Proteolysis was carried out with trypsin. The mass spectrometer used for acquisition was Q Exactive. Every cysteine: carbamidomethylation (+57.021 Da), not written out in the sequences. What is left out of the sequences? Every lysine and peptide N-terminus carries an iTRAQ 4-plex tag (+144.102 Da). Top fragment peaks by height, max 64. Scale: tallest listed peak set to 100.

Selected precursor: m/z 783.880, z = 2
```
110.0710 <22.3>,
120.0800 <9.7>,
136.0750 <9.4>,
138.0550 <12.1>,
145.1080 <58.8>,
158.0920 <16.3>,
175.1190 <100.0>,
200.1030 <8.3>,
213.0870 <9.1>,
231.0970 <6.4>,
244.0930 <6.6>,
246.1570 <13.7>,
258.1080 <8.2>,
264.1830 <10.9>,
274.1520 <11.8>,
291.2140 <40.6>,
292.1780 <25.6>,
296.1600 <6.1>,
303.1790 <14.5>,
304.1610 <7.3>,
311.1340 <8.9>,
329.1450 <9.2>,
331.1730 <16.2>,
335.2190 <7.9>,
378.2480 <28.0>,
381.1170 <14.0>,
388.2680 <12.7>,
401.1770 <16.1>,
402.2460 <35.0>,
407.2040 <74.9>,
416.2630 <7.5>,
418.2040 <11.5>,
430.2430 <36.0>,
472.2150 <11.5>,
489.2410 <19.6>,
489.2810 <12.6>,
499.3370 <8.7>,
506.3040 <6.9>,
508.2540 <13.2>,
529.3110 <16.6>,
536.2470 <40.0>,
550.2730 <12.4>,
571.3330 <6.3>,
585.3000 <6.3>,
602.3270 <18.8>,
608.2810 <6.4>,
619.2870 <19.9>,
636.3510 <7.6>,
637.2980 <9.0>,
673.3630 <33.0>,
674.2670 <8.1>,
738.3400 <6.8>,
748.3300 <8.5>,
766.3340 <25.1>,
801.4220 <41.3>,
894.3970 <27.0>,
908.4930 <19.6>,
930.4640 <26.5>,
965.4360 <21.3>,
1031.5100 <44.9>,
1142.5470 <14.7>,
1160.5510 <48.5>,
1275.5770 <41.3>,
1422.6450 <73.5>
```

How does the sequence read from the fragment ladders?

The precursor's neutral mass is 1565.745 Da, given m/z 783.880 and charge 2+.

The y ladder begins at 19.018 (water plus a proton) and is read from the C-terminus:
y1 175.1190: +156.1012 = R
y2 304.1610: +129.0420 = E
y3 418.2040: +114.0430 = N
y4 489.2410: +71.0370 = A
y5 602.3270: +113.0860 = L/I
y6 673.3630: +71.0360 = A
y7 801.4220: +128.0590 = Q
y8 930.4640: +129.0420 = E
y9 1031.5100: +101.0460 = T
y10 1160.5510: +129.0410 = E
y11 1275.5770: +115.0260 = D
Delta mass, final y ion to intact peptide (MH+): 291.18 = F with the terminal +144.10

b series (read from the N-terminus; start 1.007, a proton):
b1 292.1780: +291.1707 = F with the terminal +144.10
b2 407.2040: +115.0260 = D
b3 536.2470: +129.0430 = E
b4 637.2980: +101.0510 = T
b5 766.3340: +129.0360 = E
b6 894.3970: +128.0630 = Q
b7 965.4360: +71.0390 = A

The matched sequence, FDETEQALANER, has a theoretical mass of 1565.744 Da. The steps do not tell L from I, so the letters chosen there are not shown by the ladders.

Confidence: firm
Annotated peaks: 175.12 y1; 304.16 y2; 418.20 y3; 489.24 y4; 602.33 y5; 673.36 y6; 801.42 y7; 930.46 y8; 1031.51 y9; 1160.55 y10; 1275.58 y11; 292.18 b1; 407.20 b2; 536.25 b3; 637.30 b4; 766.33 b5; 894.40 b6; 965.44 b7; 158.09 y1-NH3; 401.18 y3-NH3; 472.22 y4-NH3; 585.30 y5-NH3; 1142.55 y10-H2O; 619.29 b4-H2O; 748.33 b5-H2O; 264.18 a1; 508.25 a3; 738.34 a5; 200.10 int(QA); 213.09 int(ET-H2O); 231.10 int(ET); 244.09 int(NE); 258.11 int(EQ); 311.13 int(EQA-H2O); 329.15 int(EQA); 120.08 F immonium; 145.11 intact tag